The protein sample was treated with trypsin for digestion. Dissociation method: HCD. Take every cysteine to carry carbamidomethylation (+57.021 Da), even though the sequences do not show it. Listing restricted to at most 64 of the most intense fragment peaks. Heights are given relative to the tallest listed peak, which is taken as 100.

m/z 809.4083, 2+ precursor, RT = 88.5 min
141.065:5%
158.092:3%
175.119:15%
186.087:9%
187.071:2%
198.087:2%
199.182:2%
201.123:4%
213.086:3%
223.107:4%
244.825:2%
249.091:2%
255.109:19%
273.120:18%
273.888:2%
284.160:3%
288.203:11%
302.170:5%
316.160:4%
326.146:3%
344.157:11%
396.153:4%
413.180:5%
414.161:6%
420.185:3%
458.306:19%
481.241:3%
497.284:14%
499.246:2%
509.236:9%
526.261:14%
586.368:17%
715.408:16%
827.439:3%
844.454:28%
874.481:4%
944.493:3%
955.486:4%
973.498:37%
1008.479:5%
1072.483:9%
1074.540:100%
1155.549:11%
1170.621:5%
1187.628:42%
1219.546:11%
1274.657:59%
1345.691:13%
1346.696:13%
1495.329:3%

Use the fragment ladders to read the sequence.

Precursor m/z 809.4083 at 2+ works out to 1616.802 Da neutral mass.

The y-ion series, read from the C-terminus, with a start of 19.018 (water plus a proton):
y1 175.119: +156.101 = R
y2 288.203: +113.084 = L/I
y4 458.306: +170.103 = possibly A + V, or G + L/I (order not shown)
y5 586.368: +128.062 = Q
y6 715.408: +129.040 = E
y7 844.454: +129.046 = E
y8 973.498: +129.044 = E
y9 1074.540: +101.042 = T
y10 1187.628: +113.088 = L/I
y11 1274.657: +87.029 = S
y12 1345.691: +71.034 = A
Step from the final y ion to the whole peptide (MH+): 272.12 = an open gap

b-ion series, N-terminus onward, starting at 1.007 (a proton):
b ion 273.120: +272.113 = an open gap
b ion 344.157: +71.037 = A

Together the steps give <gap 272.113>ASLTEEEQ<gap 170.103>LR, with each open stretch written as its mass. Mass does not tell L from I, so L stands for either.

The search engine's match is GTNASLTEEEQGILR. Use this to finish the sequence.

272.113 Da is GTN, whose residues add up to 272.112.
170.103 Da is GI, whose residues add up to 170.106.
The whole peptide comes to 1616.801 Da, against 1616.802 measured.

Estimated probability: 99%
Peak labels:
141.065	b2-H2O
158.092	y1-NH3
175.119	y1
186.087	int(NA)
201.123	int(SL)
255.109	b3-H2O
273.120	b3
288.203	y2
316.160	a4
326.146	b4-H2O
344.157	b4
413.180	b5-H2O
414.161	b5-NH3
458.306	y4
526.261	b6-H2O
586.368	y5
715.408	y6
844.454	y7
955.486	y8-H2O
973.498	y8
1074.540	y9
1187.628	y10
1274.657	y11
1345.691	y12
1346.696	y12 13C
Further peaks fit a co-eluting peptide: TSLVFGQM(ox)NEPPGAR (2+, m/z 810.40): b3 302.170, y5 497.284, y10 1072.483, y11 1219.546